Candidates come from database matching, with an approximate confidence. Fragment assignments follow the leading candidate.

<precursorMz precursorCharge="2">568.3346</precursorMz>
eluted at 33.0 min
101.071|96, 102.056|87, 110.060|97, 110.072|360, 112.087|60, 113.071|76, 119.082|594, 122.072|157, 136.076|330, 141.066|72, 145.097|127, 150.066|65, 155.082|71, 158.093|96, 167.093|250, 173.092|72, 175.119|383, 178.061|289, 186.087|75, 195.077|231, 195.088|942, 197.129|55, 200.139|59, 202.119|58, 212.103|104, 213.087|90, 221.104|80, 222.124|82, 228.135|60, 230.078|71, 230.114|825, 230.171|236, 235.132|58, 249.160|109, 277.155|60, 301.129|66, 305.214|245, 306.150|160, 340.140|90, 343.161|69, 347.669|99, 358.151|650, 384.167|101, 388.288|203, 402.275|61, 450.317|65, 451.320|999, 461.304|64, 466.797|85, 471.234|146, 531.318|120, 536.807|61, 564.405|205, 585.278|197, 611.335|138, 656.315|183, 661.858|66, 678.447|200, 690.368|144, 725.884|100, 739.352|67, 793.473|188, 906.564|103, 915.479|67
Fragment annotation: 451.32 (y_1); 564.41 (y_2); 678.45 (y_3); 793.47 (y_4); 906.56 (y_5); 230.11 (b_2); 212.10 (b_2-H2O); 213.09 (b_2-NH3); 202.12 (a_2); 343.16 (internal-IDN); 101.07 (imm(Q)); 305.21 (cleaved tag)
Leading candidate: TQIDNIK[TMTpro]
Estimated confidence: 99%
Not ruled out: n/a
Elemental formula: C43[13C]7H87N11[15N]2O16 | Share of listed intensity explained: 28% | Bonds covered: 5 of 6 | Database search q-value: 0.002 | Neutral mass: 1134.655 Da

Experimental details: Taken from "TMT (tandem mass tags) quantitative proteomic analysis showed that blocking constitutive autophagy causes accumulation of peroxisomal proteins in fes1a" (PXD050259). The sample analysed here came from Arabidopsis thaliana. Experimental condition: material: seedlings; medium: MS solid medium. For digestion, trypsin was used. Which instrument and fragmentation? Q Exactive HF and HCD.